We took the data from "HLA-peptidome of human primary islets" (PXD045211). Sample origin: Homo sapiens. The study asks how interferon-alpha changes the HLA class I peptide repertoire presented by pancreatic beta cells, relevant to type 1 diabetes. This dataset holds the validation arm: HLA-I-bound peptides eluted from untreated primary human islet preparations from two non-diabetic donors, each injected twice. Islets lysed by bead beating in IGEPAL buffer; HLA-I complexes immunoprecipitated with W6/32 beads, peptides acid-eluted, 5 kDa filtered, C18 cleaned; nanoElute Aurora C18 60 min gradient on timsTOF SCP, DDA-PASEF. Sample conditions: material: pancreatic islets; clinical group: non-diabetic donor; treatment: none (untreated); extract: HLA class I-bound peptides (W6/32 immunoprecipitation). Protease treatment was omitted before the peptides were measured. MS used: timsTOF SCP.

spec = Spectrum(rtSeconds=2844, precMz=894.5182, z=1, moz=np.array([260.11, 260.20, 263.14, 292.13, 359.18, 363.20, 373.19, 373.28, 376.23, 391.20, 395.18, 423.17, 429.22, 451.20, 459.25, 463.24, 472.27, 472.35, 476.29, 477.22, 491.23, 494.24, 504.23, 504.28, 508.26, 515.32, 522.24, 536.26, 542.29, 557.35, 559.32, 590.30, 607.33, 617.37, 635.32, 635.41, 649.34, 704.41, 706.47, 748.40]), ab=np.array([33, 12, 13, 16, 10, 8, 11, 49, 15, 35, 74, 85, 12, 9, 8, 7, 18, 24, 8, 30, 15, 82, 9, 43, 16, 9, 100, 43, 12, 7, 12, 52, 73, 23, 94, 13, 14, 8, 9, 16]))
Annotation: [(260.20, "y2"), (373.28, "y3"), (472.35, "y4"), (635.41, "y5"), (706.47, "y6"), (260.11, "b3"), (423.17, "b4"), (522.24, "b5"), (635.32, "b6"), (748.40, "b7"), (504.23, "b5-H2O"), (395.18, "a4"), (494.24, "a5"), (607.33, "a6"), (292.13, "int GAY"), (376.23, "int YVL"), (391.20, "int GAYV")]
Candidate: MGAYVLLK
Confidence: almost certain, 99%
Modified residues: none
Chemical formula: C42H71N9O10S
Backbone bonds with an ion: 6 of 7
Source protein: Signal peptidase complex catalytic subunit SEC11C (SEC11C, Q9BY50)
Protein positions: 182-189
Taxon: Homo sapiens